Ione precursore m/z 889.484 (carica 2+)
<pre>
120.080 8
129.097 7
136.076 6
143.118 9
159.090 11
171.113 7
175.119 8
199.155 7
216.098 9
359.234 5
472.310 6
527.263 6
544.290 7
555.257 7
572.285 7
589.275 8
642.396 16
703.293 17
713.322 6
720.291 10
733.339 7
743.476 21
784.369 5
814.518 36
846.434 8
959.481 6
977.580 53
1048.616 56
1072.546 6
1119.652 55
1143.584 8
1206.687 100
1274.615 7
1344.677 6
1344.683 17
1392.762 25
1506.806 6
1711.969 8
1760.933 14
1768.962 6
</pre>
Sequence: GLTNWSAAYATGLLLAR
Confidence: 50%
Close rivals: GLTNWSAAYATGLLIAR, probability 50%
Observed mass: 1776.953 Da
Ion assignments (top candidate): y1 +R at 175.12 | y7 at 743.48 | y8 +A at 814.52 | y9 +Y at 977.58 | y10 +A at 1048.62 | y11 +A at 1119.65 | y12 +S at 1206.69 | y13 +W at 1392.76 | y14 +N at 1506.81 | b2 +GL at 171.11 | b5 +TNW at 572.29 | b5-NH3 at 555.26 | b7-NH3 at 713.32 | b8-NH3 at 784.37 | a2 at 143.12 | a5 at 544.29 | TN internal at 216.10 | imm(Y) at 136.08 | imm(W) at 159.09

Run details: enzyme=trypsin.